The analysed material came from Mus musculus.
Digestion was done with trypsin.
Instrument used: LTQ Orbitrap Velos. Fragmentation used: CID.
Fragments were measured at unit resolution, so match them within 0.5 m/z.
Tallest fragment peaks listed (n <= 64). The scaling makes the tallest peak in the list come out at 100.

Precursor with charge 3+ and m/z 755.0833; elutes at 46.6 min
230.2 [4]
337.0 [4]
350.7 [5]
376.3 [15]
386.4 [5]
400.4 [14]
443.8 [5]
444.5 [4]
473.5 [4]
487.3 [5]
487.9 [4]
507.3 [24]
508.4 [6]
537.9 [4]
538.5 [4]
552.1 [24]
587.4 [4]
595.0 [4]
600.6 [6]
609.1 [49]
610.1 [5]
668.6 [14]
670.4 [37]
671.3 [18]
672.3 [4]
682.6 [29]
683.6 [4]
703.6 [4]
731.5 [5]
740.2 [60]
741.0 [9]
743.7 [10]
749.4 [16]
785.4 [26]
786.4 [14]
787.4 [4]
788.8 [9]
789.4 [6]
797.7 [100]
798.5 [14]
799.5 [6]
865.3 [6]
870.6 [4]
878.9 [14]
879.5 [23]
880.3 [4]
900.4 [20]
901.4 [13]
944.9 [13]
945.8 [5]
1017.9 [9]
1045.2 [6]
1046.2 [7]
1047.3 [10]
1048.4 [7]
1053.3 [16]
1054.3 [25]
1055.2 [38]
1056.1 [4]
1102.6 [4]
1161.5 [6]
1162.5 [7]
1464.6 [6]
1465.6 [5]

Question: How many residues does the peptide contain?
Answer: Its length is 13 residues.

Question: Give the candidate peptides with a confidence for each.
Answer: [TMT6plex]-K[TMT6plex]LVSSENFDDYMK[TMT6plex] [almost certain, 99%]

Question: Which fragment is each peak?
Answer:
* 797.7 = b10 2+
* 740.2 = b9 2+
* 609.1 = b7 2+
* 670.4 = y3
* 682.6 = b8 2+
* 785.4 = y4
* 507.3 = y2
* 552.1 = b6 2+
* 900.4 = y5
* 671.3 = y3 isotope
* 749.4 = precursor-H2O 3+
* 376.3 = y1
* 786.4 = y4 isotope
* 878.9 = b11 2+
* 400.4 = b3 2+
* 901.4 = y5 isotope
* 944.9 = b12 2+
* 788.8 = b10-H2O 2+ or b10-NH3 2+
* 508.4 = y2 isotope
* 1161.5 = y7
* 1464.6 = y10
* 350.7 = b2 2+
* 443.8 = b4 2+
* 487.3 = b5 2+
* 1465.6 = y10 isotope
* 1102.6 = b6
* 587.4 = b1